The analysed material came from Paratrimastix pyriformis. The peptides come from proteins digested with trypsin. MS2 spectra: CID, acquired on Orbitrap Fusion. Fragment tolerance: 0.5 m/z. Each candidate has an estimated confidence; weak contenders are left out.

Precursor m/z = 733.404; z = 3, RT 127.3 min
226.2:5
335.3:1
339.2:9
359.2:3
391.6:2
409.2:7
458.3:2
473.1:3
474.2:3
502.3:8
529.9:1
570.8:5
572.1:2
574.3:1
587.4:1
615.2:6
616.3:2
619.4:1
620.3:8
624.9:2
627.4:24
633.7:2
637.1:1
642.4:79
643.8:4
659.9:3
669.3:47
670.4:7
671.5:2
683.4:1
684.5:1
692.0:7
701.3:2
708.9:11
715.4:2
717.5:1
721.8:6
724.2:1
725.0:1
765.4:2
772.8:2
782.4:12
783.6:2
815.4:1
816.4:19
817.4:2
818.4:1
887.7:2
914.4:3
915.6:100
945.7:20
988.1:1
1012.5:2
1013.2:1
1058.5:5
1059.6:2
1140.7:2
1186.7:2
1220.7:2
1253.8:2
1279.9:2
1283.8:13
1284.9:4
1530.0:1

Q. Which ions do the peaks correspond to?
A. 359.2 (b1), 409.2 (y3), 570.8 (b8²⁺), 620.3 (b3), 627.4 (b9²⁺), 642.4 (y10²⁺), 669.3 (y5), 670.4 (y5 13C), 692.0 (y11²⁺), 708.9 (b10²⁺), 782.4 (y6), 816.4 (b5), 817.4 (b5 13C), 915.6 (b6), 945.7 (y7), 1058.5 (y8), 1059.6 (y8 13C), 1140.7 (b8), 1283.8 (y10), 1284.9 (y10 13C)

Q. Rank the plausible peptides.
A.
1. [TMT6plex]-ENFPVVPQLYLPYPHR (firm, 99%)

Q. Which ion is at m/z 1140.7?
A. The annotation at m/z 1140.7 is b8, which stands for the first 8 residues (ENFPVVPQ), charge 1+.

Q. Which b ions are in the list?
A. b1, b3, b5, b6, b8, b9 and b10.

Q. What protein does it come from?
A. ATP-grasp domain-containing protein (PAPYR_3956, A0ABQ8UL09), residues 127 to 142.

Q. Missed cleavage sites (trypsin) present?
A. None present.